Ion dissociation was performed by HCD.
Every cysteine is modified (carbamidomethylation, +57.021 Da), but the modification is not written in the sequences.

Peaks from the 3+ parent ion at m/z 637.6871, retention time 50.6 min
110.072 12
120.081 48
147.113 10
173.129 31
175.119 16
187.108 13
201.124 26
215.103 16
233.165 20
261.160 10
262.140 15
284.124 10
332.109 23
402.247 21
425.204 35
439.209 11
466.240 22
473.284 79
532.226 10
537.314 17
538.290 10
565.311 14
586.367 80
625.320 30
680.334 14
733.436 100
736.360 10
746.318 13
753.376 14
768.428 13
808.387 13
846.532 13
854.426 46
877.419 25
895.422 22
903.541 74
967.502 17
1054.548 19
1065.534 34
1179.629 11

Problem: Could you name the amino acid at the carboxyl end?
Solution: R, arginine.

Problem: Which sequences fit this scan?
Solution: SIHQVN[+0.9840]QSLGLFLAQVR
Probability correct: 0.95

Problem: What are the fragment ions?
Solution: 110.072 imm. H; 120.081 imm. F; 173.129 a2; 175.119 y1; 201.124 b2; 233.165 internal LF-CO; 261.160 internal LF; 402.247 y3; 439.209 b8-H2O²⁺; 466.240 b4; 473.284 y4; 537.314 a5; 565.311 b5; 586.367 y5; 680.334 b6; 733.436 y6; 808.387 b7; 877.419 b8-H2O; 895.422 b8; 903.541 y8; 1065.534 b10
Probable second peptide in the scan: VDSLSEDISLTQSIYDK/3 at m/z 638.32, with 147.113 y1; 215.103 b2; 262.140 y2; 425.204 y3; 538.290 y4; 625.320 y5; 746.318 b7; 753.376 y6; 854.426 y7; 1054.548 y9